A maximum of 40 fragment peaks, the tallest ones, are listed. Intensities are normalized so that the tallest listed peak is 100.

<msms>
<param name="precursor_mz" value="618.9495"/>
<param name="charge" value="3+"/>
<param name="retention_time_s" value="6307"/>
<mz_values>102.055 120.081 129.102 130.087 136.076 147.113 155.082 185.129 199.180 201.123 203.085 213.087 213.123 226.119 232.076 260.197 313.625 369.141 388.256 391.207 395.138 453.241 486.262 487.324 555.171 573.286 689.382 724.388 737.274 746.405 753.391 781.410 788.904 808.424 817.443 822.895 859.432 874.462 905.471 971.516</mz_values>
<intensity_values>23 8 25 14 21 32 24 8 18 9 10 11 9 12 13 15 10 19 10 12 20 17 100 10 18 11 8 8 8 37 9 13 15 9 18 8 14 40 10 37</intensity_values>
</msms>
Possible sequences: {"C[+57.0215]AYC[+57.0215]VTEPGAGSDVAGIK": "near certain"}
Modified residues: carbamidomethylation on C1 and carbamidomethylation on C4
Calculated mass: 1853.8288 Da
Explained intensity: 69%
Protein match: Medium-chain specific acyl-CoA dehydrogenase, mitochondrial (ACADM, P11310)
Peaks accounted for: Imm-E at 102.06; y1-H2O at 129.10; y1-NH3 at 130.09; Imm-Y at 136.08; y1 at 147.11; internal-PG at 155.08; internal-VT at 201.12; internal-PGA at 226.12; b2 at 232.08; y2 at 260.20; y4 at 388.26; b3 at 395.14; y11 2+ at 486.26; y5 at 487.32; b4 at 555.17; y7 at 689.38; b6-H2O at 737.27; y8 at 746.41; y9 at 817.44; y10 at 874.46; y11 at 971.52

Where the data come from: Source organism: Homo sapiens. Sample conditions: material: colorectal tissue, microdissected cells (FFPE); clinical group: adenoma. Fragmentation was done with HCD.